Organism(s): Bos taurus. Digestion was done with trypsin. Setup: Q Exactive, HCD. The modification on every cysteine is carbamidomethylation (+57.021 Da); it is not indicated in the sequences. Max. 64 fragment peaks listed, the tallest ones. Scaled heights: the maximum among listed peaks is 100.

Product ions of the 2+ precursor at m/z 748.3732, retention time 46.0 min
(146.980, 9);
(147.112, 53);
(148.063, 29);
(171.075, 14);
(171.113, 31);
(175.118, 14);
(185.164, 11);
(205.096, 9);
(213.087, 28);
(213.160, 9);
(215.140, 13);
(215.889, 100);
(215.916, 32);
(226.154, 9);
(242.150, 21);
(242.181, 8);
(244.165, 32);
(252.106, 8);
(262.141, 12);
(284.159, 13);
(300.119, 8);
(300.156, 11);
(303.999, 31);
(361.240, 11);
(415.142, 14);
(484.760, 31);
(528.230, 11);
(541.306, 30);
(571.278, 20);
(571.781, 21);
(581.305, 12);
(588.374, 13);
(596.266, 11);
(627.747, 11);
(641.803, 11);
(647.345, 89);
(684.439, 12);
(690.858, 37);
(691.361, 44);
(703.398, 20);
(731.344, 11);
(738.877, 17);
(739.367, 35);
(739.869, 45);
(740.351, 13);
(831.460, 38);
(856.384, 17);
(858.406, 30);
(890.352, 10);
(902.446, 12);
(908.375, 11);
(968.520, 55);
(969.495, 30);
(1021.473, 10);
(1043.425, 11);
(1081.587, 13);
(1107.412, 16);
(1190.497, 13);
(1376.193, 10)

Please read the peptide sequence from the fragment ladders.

The 2+ precursor ion, m/z 748.3732, has neutral mass 1494.732 Da.

y series from the C-terminal end, starting value H2O + H+ (19.018):
y1 147.112: +128.094 = K
y3 361.240: +214.128 = tentatively L/I + T, order unknown
y5 588.374: +227.134 = tentatively A + R, or L/I + N, or Q + V, order unknown
y6 703.398: +115.024 = D
y7 831.460: +128.062 = Q
y8 968.520: +137.060 = H
y9 1081.587: +113.067 = L/I
The gap from the last y ion to the whole peptide (MH+) is 414.15, which corresponds to a gap, left open

b ions in order from the N-terminus, measured from a proton (1.007):
b 300.119: +299.112 = a gap, left open
b 415.142: +115.023 = D
b 528.230: +113.088 = L/I
b 908.375: +380.145 = a gap, left open
b 1021.473: +113.098 = L/I

Given the precursor mass, the b ion at 1021.473 and the y ion at 361.240 break bonds that are 114.03 apart: N

Combined: <299.112>DLHQDLN<214.128>K. These steps give only the mass of each gap. Each L may be isoleucine.

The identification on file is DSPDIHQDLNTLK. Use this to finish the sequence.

DSP weighs 299.112, for the gap of 299.112.
TL weighs 214.132, for the gap of 214.128.
The whole peptide comes to 1494.731 Da, against 1494.732 measured.

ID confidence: very high
Fragment matches: y(1) 147.112, int. PD 213.087, int. TL 215.140, b(3) 300.119, y(3) 361.240, b(4) 415.142, y(8)^2 484.760, b(5) 528.230, y(9)^2 541.306, y(5) 588.374, y(11)^2 647.345, y(12)^2 690.858, y(12)^2 iso1 691.361, y(6) 703.398, precursor-18^2 739.367, precursor-17^2 739.869, y(7) 831.460, b(8)-18 890.352, b(8) 908.375, y(8) 968.520, b(9) 1021.473, y(9) 1081.587